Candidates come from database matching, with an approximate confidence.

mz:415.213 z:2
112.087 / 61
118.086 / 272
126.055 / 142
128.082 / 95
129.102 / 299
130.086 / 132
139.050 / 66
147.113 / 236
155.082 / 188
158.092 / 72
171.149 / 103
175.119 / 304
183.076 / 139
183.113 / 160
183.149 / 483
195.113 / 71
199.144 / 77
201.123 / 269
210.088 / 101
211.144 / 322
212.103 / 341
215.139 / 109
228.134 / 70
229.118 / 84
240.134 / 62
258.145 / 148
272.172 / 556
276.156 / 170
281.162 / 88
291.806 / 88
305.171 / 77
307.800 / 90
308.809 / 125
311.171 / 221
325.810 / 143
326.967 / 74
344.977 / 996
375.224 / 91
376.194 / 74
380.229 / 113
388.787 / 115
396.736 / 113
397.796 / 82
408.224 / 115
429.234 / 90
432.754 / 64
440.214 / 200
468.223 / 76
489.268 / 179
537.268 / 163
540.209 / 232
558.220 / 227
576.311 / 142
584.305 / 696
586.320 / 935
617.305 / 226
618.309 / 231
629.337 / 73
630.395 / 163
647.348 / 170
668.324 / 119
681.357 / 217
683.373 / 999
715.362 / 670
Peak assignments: no assignments
Peptide call: unassigned
Neutral mass: 828.411 Da

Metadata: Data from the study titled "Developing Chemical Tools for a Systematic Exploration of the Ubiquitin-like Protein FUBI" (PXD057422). Material from Homo sapiens was analysed. Sample details: strain: HEK293T; material: cell lysate pulldown; extract: neutravidin affinity pulldown. Protein digestion was performed with trypsin. Instrument = Orbitrap Exploris 480. Processing: isotope clusters collapsed and converted to charge 1; other peaks left as measured.